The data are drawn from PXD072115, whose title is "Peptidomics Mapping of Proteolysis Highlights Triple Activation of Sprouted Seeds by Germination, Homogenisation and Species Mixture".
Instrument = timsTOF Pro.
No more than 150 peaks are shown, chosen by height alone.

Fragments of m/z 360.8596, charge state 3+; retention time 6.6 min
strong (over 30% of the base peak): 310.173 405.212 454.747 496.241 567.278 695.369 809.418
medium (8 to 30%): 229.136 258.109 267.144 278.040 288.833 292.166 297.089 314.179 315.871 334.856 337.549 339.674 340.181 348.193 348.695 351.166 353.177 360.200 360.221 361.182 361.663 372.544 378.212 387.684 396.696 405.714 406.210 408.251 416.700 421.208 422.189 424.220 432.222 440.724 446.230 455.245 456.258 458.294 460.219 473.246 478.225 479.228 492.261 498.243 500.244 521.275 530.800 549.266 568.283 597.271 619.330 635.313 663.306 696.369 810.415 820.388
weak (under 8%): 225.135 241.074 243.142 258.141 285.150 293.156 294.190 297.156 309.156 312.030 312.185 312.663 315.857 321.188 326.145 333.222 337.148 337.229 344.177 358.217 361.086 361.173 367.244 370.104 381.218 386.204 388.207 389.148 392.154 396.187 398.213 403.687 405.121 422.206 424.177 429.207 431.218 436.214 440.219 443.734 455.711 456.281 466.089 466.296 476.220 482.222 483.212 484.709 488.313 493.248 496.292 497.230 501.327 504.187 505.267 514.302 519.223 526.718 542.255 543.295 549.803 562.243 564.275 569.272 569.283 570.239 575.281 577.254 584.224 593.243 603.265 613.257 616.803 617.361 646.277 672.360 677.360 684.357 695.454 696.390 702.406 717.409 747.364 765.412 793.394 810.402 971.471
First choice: ATVNKAGEYK
Probability: 0.99
Modified residues: none; Matched intensity: 37%; Source protein: Late embryogenesis abundant protein At3g53040 (LOC101492177, A0A1S3E2A8); Observed mass: 1079.557 Da; Order not fixed by the main ion series: G7-E8, Y9-K10
Assigned peaks: int(AGE) 258.109, y2-H2O 292.166, y2 310.173, y6-NH3 2+ 339.674, y6 2+ 348.193, b4 386.204, y7-NH3 2+ 396.696, y7 2+ 405.212, y7 2+ isotope 405.714, y3-H2O 421.208, y3-NH3 422.189, y8-NH3 2+ 446.230, y8 2+ 454.747, y8 2+ isotope 455.245, y4-H2O 478.225, y4 496.241, b5-H2O 496.292, y9 2+ 505.267, b5 514.302, y5-H2O 549.266, y5 567.278, y5 isotope 568.283, y5 2nd isotope 569.283, y6-H2O 677.360, y6 695.369, y6 isotope 696.369, y7 809.418, y7 isotope 810.415